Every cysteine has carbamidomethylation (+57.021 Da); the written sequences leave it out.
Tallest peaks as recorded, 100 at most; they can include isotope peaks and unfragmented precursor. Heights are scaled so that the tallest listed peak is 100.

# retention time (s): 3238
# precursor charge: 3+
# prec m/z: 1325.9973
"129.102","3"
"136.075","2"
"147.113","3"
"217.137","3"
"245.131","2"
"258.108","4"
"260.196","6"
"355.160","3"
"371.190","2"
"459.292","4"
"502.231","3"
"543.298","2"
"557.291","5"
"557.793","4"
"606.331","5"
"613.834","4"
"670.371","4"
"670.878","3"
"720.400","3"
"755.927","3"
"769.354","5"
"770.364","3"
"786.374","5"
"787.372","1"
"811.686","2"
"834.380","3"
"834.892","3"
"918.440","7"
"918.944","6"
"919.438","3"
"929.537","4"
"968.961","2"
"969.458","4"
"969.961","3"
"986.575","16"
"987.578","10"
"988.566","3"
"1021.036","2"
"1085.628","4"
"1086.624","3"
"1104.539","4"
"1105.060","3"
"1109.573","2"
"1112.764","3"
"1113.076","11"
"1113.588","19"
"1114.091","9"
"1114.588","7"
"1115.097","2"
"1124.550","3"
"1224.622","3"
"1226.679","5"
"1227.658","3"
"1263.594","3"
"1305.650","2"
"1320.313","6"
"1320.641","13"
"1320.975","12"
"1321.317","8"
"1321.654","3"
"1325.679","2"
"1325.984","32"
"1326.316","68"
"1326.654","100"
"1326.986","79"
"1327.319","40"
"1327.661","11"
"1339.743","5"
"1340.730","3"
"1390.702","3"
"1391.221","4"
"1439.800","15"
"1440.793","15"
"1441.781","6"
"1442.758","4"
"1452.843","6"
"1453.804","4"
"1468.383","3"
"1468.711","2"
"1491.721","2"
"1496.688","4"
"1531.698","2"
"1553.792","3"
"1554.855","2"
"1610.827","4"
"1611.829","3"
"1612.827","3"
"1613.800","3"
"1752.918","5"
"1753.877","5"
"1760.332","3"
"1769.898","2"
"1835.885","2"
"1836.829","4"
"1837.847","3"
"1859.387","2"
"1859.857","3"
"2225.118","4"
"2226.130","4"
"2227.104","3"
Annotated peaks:
147.113,y1 +K
260.196,y2 +I
459.292,y4 +AQ
834.380,y13^2+
1835.885,y15 +PA
918.440,y15^2+
968.961,y16^2+ +T
1113.588,b10
557.291,b10^2+
1226.679,b11 +L
613.834,b11^2+
1339.743,b12 +L
670.371,b12^2+
1452.843,b13 +I
1769.898,b16 +GME
129.102,y1-H2O
1752.918,b16-NH3
1320.313,precursor-NH3^3+
136.075,imm. Y
557.793,b10^2+ 13C
670.878,b12^2+ 13C
918.944,y15^2+ 13C
919.438,y15^2+ 13C2
1114.588,b10 13C
1320.641,precursor-NH3^3+ 13C
1320.975,precursor-NH3^3+ 13C2
1321.317,precursor-NH3^3+ 13C3
Proposed sequence: RGWGQLTSNLLLIGMEGNVTPAHYDEQQNFFAQIK
Chance of being right: 0.90
Mods: none
Chemical formula: C178H271N49O53S
Monoisotopic mass: 3974.9738 Da
Share of listed intensity explained: 20%
Species: Homo sapiens
Order not fixed by the main ion series: R1-L10, G14-E16, G17-V19, P21-A22, H23-F31, A32-Q33

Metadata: This one is from Homo sapiens. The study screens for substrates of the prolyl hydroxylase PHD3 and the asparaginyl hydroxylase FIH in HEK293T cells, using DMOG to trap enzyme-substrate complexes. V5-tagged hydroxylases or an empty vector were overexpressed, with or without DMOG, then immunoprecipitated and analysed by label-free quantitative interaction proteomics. Experimental condition: strain: HEK293T; medium: DMEM with 10% fetal calf serum and 2 mM glutamine; method: Q Exactive, HCD, label-free. Enzymatic digestion was performed using trypsin. Which fragmentation method? HCD.